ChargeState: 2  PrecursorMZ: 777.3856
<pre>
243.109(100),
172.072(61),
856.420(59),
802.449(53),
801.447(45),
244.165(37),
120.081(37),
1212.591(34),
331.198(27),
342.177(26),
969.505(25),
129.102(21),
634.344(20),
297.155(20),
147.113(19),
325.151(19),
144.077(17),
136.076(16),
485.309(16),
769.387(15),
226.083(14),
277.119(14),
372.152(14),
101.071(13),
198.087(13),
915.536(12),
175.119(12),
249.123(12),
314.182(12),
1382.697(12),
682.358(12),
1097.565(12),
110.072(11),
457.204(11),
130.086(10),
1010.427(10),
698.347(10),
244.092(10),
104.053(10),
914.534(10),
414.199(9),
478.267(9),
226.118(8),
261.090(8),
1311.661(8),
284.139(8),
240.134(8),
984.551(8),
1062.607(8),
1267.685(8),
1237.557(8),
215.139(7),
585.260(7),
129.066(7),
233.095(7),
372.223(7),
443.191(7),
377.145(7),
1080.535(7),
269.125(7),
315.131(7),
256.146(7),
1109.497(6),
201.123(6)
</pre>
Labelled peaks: 147.113 (y1), 244.165 (y2), 331.198 (y3), 478.267 (y4), 682.358 (y6), 769.387 (y7), 856.420 (y8), 969.505 (y9), 1097.565 (y10), 1212.591 (y11), 1311.661 (y12), 1382.697 (y13), 172.072 (b1), 243.109 (b2), 342.177 (b3), 457.204 (b4), 585.260 (b5), 698.347 (b6), 129.102 (y1-H2O), 130.086 (y1-NH3), 1080.535 (y10-NH3), 226.083 (b2-NH3), 325.151 (b3-NH3), 144.077 (a1), 314.182 (a3), 201.123 (internal-IS), 244.092 (internal-DQ), 414.199 (internal-AVDQ), 101.071 (Imm-Q), 120.081 (Imm-F)
Suggested sequence: (+43.01)-QAVDQISSGFFSPK [very strong]
Molecular formula: C69H104N18O23
Error: +2.9 ppm
Bond coverage: 12 of 13
Taxon: Homo sapiens
Measured neutral mass: 1552.757 Da
Residues whose order the peaks leave open: G9-F10

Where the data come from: The material is from Homo sapiens. The sample: material: cell line; strain: KURAMOCHI. Proteolytic enzyme: trypsin. Fragmented using HCD.